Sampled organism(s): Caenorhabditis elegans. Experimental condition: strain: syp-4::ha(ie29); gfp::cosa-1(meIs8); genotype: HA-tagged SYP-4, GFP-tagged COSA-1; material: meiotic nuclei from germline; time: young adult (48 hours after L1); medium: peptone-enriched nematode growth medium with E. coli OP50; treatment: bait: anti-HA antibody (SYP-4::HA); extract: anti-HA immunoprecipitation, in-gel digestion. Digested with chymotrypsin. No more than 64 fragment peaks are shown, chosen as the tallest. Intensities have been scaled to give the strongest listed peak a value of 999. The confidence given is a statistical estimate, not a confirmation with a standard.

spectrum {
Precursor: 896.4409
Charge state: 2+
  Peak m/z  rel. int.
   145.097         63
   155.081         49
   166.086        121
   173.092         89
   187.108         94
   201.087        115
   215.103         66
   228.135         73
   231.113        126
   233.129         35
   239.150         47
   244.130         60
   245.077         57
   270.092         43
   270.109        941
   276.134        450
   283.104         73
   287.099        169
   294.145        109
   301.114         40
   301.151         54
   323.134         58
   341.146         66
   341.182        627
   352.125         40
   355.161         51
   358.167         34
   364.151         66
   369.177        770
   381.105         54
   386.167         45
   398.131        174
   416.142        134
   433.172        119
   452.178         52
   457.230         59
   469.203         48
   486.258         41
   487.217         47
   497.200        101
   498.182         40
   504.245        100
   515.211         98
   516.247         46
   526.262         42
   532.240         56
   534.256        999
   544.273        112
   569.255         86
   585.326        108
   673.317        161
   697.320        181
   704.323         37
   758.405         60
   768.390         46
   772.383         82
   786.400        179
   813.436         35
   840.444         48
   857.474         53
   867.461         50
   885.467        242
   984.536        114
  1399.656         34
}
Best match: TAQKDEIVVEGNDVQF
How sure: very strong
Other candidates: none
Mods: none | Molecular formula: C77H122N20O29 | Calculated mass: 1790.8687 Da | Error: -0.8 ppm | Share of listed intensity explained: 24% | From protein: Large ribosomal subunit protein uL6 (rpl-9, Q95Y90) | Species: Caenorhabditis elegans | Observed mass: 1790.867 Da | Specificity: one end was not made by the enzyme
Fragment annotation: 145.097: a2 | 155.081: b2-H2O | 166.086: y1 | 173.092: b2 | 276.134: y2-H2O | 294.145: y2 | 301.151: b3 | 526.262: b5-H2O | 544.273: b5 | 673.317: b6 | 758.405: a7 | 768.390: b7-H2O | 786.400: b7 | 857.474: a8 | 867.461: b8-H2O | 885.467: b8 | 984.536: b9